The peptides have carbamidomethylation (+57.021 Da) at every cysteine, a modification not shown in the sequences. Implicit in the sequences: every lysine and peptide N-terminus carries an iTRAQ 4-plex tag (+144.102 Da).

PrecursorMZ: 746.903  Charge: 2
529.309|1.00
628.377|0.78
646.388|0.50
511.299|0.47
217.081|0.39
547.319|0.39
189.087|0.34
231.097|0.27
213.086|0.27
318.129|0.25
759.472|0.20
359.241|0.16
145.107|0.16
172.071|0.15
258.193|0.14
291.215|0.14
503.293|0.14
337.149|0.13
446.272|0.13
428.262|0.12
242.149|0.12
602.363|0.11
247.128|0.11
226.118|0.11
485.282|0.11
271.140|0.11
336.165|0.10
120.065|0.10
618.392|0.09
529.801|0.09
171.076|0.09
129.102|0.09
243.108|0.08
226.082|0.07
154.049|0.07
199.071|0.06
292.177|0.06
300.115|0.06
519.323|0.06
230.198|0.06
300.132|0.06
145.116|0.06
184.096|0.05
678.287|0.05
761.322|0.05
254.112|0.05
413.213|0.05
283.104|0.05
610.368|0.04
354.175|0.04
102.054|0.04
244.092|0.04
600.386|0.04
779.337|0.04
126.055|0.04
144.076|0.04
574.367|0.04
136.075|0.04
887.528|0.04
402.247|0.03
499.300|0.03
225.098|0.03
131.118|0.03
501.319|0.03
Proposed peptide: LTSTVLQNGVSET
Assignment confidence: firm
Mods: only the fixed ones
Monoisotopic mass: 1491.7902 Da
Intensity explained: 65%
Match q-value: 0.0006
Source protein: RNA polymerase II-associated protein 1 (RPAP1, Q9BWH6)
Residues: 1381-1393
Neutral mass: 1491.791 Da
Peaks accounted for:
y1 120.065
b1 258.193
b2 359.241
b3 446.272
b4 547.319
b5 646.388
b6 759.472
b7 887.528
y1-H2O 102.054
y2-H2O 231.097
y3-H2O 318.129
b3-H2O 428.262
b4-H2O 529.309
b5-H2O 628.377
a1 230.198
a4 519.323
a5 618.392
int(NG-CO) 144.076
int(TS-H2O) 171.076
int(NG) 172.071
int(TS) 189.087
int(SE-H2O) 199.071
int(SE) 217.081
int(LQ) 242.149
int(QN) 243.108
int(NGV) 271.140
int(LQNG) 413.213

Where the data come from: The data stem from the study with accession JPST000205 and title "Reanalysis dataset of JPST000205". Taxonomy: Homo sapiens. Experimental condition: strain: HCT116; material: cells; health: colorectal cancer; itraq mix: metastatic clone (116, 117) vs non-metastatic parent clone (114, 115). Proteins were subjected to digestion with trypsin. Recorded on LTQ Orbitrap Velos.